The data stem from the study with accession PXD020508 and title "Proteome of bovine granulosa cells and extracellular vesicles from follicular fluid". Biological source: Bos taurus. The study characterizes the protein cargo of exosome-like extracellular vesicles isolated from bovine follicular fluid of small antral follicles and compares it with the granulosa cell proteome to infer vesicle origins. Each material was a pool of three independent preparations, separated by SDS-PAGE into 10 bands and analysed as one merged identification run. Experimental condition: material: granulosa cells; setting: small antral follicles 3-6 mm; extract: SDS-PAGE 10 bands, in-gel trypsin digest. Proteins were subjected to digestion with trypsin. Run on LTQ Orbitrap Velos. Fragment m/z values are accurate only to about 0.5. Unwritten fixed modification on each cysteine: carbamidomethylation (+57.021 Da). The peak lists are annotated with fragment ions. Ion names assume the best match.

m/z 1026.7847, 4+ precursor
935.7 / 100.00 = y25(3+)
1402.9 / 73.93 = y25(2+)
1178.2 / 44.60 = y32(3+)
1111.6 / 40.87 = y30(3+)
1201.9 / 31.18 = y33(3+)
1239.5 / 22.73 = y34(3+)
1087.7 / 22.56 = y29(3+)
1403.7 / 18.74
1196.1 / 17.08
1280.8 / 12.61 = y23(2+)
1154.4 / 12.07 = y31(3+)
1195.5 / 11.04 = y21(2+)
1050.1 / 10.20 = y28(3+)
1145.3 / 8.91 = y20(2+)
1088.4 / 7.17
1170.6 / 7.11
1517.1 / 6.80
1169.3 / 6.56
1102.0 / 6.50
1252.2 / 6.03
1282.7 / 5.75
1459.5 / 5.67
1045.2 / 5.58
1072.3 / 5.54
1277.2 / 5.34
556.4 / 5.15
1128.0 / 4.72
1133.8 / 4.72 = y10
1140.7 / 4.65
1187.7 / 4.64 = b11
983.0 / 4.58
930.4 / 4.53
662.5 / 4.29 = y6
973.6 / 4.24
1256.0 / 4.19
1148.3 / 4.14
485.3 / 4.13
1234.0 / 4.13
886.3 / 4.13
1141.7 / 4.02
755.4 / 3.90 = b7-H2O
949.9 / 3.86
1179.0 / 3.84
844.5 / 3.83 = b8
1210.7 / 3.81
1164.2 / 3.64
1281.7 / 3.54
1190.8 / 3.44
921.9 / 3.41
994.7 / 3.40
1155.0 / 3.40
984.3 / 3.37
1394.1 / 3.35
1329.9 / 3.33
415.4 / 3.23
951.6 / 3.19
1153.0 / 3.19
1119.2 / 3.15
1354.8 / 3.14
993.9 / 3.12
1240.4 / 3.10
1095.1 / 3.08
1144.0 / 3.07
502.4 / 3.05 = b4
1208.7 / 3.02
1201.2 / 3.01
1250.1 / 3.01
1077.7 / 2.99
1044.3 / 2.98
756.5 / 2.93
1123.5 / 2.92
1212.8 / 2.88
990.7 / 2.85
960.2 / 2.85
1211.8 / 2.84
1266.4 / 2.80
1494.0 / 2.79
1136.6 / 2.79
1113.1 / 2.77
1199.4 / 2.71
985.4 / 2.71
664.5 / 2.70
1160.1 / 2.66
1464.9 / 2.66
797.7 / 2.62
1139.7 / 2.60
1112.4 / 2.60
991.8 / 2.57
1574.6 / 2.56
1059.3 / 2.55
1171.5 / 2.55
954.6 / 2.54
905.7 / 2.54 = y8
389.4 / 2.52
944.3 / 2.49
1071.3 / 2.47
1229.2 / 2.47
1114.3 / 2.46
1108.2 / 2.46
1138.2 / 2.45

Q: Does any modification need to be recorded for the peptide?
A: No, none.

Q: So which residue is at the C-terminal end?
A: That is lysine (K).

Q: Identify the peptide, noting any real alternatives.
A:
* QFLLAAEAIDDIPFGITSNSDVFSKYQLDKDGVVLFK (prob. 0.99)